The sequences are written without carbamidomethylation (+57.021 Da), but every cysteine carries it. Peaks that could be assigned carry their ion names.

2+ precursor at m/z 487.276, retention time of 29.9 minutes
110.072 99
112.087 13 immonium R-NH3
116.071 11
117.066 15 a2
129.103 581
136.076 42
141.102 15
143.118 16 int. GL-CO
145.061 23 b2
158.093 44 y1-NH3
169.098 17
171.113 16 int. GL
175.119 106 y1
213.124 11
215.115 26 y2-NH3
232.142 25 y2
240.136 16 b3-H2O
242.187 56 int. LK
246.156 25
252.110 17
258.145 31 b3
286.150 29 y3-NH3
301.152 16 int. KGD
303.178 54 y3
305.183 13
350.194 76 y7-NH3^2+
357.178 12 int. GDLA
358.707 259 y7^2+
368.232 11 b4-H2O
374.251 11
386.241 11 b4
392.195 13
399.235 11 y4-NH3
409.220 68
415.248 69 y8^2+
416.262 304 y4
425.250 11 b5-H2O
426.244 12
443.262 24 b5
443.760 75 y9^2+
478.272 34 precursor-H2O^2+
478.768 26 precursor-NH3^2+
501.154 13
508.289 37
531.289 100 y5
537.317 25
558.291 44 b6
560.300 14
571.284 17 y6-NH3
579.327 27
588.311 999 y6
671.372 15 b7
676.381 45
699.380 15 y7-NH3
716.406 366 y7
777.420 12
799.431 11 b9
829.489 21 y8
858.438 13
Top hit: SGLKGDLAGR 0.99
Bond coverage: 9 of 9
Source protein: Creatine kinase U-type, mitochondrial (CKMT1A, P12532)
Organism: Homo sapiens
Measured neutral mass: 972.537 Da
Order not shown by the fragments: none

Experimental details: The origin of the sample is Homo sapiens. Fragmentation technique: HCD.